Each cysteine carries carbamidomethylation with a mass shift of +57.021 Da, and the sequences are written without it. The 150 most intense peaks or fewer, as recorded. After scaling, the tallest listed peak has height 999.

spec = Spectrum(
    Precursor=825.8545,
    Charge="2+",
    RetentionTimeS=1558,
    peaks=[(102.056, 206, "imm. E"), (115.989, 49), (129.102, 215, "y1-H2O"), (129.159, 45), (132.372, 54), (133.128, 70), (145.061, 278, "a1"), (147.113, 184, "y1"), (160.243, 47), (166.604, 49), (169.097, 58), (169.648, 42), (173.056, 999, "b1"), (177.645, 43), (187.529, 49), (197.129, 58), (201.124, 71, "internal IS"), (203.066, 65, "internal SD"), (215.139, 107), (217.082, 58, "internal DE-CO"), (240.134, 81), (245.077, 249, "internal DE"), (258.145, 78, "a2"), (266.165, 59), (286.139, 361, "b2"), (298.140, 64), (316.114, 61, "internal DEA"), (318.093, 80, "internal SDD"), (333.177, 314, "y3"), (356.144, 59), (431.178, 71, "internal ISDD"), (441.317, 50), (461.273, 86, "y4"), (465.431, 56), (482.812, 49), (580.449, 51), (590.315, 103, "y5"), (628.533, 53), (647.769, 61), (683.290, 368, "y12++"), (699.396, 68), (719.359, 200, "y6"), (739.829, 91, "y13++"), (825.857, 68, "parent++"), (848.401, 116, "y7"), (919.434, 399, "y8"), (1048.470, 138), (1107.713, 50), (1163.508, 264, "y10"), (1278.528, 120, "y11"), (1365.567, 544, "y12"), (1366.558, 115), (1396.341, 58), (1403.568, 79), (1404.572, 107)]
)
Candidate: (+43.01)-EISDDEAEEEKGEK [confident]
Chemical formula: C65H103N17O33
Calculated monoisotopic mass: 1649.6904 Da
Precursor mass error: +2.4 ppm
Matched intensity: 75%
Cleavages seen: 11 of 13
Neutral mass: 1649.694 Da
Order taken from the database: D5-E6, G12-E13

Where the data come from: The origin of the sample is Homo sapiens. Sample conditions: material: T lymphocyte nuclei; extract: TiO2 phosphopeptide enrichment; silac mix: resting vs IL-2 stimulated 5 min. Proteins were cut into peptides with trypsin. Ion dissociation was performed by HCD.